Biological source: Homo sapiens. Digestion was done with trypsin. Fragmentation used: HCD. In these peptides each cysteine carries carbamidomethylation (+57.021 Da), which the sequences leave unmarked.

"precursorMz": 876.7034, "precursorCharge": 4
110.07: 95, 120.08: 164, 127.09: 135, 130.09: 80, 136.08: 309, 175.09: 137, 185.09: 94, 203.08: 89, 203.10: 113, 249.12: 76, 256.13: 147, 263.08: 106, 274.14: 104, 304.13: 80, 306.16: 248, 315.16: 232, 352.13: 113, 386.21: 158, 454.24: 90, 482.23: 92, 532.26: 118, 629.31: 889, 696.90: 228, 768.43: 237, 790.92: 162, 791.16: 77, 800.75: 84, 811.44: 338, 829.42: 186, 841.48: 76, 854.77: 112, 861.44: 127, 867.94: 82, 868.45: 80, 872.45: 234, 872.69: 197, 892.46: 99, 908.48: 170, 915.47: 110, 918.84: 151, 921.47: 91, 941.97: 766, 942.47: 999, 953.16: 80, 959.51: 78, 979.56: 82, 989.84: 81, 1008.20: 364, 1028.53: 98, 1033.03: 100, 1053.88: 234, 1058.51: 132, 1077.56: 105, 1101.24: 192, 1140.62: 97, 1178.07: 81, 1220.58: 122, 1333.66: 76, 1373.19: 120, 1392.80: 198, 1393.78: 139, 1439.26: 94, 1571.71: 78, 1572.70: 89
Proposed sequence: TTAAHGLELRVPFLDHRFSSYYLSLPPEMR
Est. probability: 0.90
Modifications: none; Chemical formula: C160H243N43O44S; Mass error: +0.7 ppm; Explained intensity: 62%; Bonds covered: 13 of 29; Source protein: Asparagine synthetase [glutamine-hydrolyzing] (ASNS, P08243); Location: 408-437; Organism: Homo sapiens; Neutral mass: 3502.784 Da
Peak identities: 110.07 imm. H, 120.08 imm. F, 136.08 imm. Y, 185.09 b2-H2O, 203.10 b2, 256.13 b3-H2O, 274.14 b3, 306.16 y2, 315.16 y5²⁺, 454.24 a5, 482.23 b5, 532.26 y4, 629.31 y5, 811.44 b15²⁺, 829.42 y7, 854.77 b22³⁺, 872.45 precursor-NH3⁴⁺, 892.46 b23³⁺, 908.48 y22³⁺, 921.47 b24³⁺, 941.97 y15²⁺, 942.47 y15²⁺ M+1, 1008.20 y25³⁺, 1053.88 y26³⁺, 1077.56 y27³⁺, 1101.24 y28³⁺, 1178.07 y19²⁺, 1373.19 b24-NH3²⁺